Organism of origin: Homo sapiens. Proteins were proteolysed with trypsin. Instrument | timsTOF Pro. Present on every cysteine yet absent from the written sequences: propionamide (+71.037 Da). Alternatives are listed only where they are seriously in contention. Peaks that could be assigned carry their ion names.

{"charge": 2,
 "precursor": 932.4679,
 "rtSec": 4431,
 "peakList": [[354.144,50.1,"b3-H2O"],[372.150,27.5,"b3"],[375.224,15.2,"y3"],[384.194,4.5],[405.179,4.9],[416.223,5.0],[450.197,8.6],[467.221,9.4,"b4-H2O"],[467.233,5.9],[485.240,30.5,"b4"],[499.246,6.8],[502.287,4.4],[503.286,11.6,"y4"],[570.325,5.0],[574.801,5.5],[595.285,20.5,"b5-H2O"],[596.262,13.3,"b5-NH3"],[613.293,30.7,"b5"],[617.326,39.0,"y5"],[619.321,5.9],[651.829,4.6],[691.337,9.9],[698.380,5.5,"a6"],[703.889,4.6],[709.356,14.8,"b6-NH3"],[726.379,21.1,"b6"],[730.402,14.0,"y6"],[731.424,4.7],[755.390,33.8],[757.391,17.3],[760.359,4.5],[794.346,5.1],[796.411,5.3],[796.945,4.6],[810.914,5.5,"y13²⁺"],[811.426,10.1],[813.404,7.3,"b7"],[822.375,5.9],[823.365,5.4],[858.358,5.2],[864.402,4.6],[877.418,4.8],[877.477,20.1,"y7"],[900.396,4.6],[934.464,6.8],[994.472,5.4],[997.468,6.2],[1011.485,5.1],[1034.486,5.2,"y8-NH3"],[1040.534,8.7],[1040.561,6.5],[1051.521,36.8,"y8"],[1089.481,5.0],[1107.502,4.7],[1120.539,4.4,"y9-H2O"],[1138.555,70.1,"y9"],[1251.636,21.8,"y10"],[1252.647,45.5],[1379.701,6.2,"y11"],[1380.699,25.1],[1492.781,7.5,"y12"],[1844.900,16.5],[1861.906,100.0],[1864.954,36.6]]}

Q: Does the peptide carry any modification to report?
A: Negative.

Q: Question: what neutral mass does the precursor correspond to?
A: 1862.921 Da. Working: subtract the proton mass 1.00728 from the m/z, then multiply by 2.

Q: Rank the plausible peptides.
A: ENQLQLSCFINQEVK [0.99]